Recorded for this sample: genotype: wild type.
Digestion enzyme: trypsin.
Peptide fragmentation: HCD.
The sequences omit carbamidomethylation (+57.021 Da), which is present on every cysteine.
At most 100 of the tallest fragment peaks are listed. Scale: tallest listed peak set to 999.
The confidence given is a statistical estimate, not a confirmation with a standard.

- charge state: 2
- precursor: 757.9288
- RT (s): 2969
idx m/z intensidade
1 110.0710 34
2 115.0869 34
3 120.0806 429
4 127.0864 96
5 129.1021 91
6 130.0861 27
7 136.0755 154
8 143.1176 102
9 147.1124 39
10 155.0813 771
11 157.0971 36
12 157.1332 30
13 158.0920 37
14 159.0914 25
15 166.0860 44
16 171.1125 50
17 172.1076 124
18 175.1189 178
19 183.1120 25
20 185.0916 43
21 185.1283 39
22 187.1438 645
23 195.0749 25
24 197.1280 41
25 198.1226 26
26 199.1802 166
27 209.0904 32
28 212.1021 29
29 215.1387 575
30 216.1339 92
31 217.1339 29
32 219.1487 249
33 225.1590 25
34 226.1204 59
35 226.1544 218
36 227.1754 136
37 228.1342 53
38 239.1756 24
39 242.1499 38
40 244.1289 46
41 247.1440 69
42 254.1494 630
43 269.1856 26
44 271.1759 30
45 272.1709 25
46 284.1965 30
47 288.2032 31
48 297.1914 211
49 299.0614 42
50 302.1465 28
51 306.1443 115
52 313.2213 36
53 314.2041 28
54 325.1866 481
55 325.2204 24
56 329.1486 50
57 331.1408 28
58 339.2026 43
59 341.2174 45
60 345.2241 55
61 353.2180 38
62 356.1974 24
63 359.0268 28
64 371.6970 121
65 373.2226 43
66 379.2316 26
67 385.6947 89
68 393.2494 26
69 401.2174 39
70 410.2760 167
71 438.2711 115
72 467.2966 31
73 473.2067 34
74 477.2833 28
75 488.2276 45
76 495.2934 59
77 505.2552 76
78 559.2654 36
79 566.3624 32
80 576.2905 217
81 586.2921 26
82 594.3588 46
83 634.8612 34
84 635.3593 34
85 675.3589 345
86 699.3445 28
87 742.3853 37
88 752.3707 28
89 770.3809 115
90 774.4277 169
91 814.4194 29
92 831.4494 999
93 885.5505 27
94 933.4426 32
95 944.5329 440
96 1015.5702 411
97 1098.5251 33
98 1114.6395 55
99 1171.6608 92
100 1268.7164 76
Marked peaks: Imm-F at 120.0806, y1-NH3 at 158.0920, y1 at 175.1189, a2 at 219.1487, int. GVA at 228.1342, int. ALG at 242.1499, b2 at 247.1440, int. PGV at 254.1494, y2-NH3 at 271.1759, int. VAL at 284.1965, y2 at 288.2032, int. PGVA at 325.1866, int. VAC at 331.1408, int. GVAL at 341.2174, y3 at 345.2241, a4 at 373.2226, b4 at 401.2174, int. PGVAL at 438.2711, y4-NH3 at 488.2276, int. PGVALG at 495.2934, y4 at 505.2552, y5-NH3 at 559.2654, y5 at 576.2905, y13²⁺ at 634.8612, y13²⁺ 13C at 635.3593, y6 at 675.3589, y7 at 774.4277, y8-NH3 at 814.4194, y8 at 831.4494, y9 at 944.5329, y10 at 1015.5702, y11 at 1114.6395, y12 at 1171.6608, y13 at 1268.7164
Sequences that fit:
- VFPGVALGVVACGLR: confident
Mods: only the fixed ones
Formula: C69H115N19O17S
Theoretical neutral mass: 1513.8439 Da
Explained intensity: 51%
Backbone bonds with an ion: 13 of 14